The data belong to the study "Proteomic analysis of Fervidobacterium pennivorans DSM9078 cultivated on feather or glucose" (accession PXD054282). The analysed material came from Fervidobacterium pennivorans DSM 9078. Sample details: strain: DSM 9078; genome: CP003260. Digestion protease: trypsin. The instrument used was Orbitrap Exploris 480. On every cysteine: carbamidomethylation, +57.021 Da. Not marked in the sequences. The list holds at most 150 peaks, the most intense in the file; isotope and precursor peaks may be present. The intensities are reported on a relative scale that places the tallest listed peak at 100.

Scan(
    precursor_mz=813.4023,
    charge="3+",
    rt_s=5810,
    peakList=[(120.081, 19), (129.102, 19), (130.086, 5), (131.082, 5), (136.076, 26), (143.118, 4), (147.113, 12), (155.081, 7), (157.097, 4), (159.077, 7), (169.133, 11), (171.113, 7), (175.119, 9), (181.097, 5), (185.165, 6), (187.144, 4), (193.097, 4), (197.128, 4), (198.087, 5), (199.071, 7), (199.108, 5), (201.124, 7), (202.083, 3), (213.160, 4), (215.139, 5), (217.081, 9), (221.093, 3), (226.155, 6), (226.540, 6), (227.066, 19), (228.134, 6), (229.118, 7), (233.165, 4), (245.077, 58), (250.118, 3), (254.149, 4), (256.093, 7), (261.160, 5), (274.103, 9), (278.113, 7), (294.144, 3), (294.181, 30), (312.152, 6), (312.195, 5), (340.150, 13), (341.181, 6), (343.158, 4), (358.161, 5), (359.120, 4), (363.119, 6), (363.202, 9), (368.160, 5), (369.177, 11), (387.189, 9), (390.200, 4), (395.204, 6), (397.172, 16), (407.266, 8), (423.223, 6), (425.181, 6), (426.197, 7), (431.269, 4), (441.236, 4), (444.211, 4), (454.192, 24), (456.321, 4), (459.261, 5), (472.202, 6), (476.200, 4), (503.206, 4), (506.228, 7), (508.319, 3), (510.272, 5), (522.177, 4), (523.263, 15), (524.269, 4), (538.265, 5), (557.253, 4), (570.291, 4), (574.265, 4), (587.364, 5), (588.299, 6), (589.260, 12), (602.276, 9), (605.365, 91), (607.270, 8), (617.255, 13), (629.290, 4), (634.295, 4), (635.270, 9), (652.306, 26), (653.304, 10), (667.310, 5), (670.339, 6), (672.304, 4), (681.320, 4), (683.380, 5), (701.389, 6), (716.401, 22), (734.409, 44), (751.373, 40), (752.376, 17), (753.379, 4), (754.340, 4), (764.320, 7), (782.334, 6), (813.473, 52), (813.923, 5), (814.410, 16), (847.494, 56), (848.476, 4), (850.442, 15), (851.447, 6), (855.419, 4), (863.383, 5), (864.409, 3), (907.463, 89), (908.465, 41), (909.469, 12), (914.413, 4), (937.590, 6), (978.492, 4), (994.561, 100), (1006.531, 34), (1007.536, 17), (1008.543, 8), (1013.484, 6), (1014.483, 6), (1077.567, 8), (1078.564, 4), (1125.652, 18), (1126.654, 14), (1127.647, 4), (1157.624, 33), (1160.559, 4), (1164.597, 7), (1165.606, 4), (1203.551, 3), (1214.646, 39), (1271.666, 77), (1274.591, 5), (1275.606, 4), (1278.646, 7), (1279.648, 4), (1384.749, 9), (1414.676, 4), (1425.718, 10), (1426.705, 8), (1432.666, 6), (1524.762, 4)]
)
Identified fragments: 175.119 -> y1 +R, 395.204 -> y3 +GY, 523.263 -> y4 +Q, 652.306 -> y5 +E, 751.373 -> y6 +V, 850.442 -> y7 +V, 907.463 -> y8 +G, 1006.531 -> y9 +V, 1077.567 -> y10 +A, 1164.597 -> y11 +S, 1278.646 -> y12 +N, 1425.718 -> y13 +F, 159.077 -> b2 +AS, 914.413 -> b9, 1013.484 -> b10 +V, 1160.559 -> b11 +F, 1274.591 -> b12 +N, 681.320 -> b13++ +S, 1432.666 -> b14 +A, 634.295 -> y5-H2O, 198.087 -> b3-H2O, 629.290 -> b12-NH3++, 131.082 -> a2, 228.134 -> int AVG, 254.149 -> int GPV, 341.181 -> int SGPV, 503.206 -> int SFMH, 120.081 -> Imm-F, 136.076 -> Imm-Y, 524.269 -> y4 isotope, 653.304 -> y5 isotope, 752.376 -> y6 isotope, 753.379 -> y6 2nd isotope, 851.447 -> y7 isotope, 908.465 -> y8 isotope, 909.469 -> y8 2nd isotope, 1007.536 -> y9 isotope, 1008.543 -> y9 2nd isotope, 1014.483 -> b10 isotope, 1078.564 -> y10 isotope, 1165.606 -> y11 isotope, 1279.648 -> y12 isotope
Top candidate: ASGPVSFMHVFNSAVGVVEQGYR
Conf.: 99%
Modified residues: none
Elemental formula: C109H164N30O32S
Theoretical neutral mass: 2437.1849 Da
Backbone bonds with an ion: 14 of 22
From protein: Vitamin B12-dependent ribonucleotide reductase (Ferpe_0850, H9UBS3)
Position in protein: 193-215
Taxon: Fervidobacterium pennivorans
Measured neutral mass: 2437.185 Da
Specificity: one end was not made by the enzyme
Stretches of unproven order: A1-S2, G3-H9, G21-Y22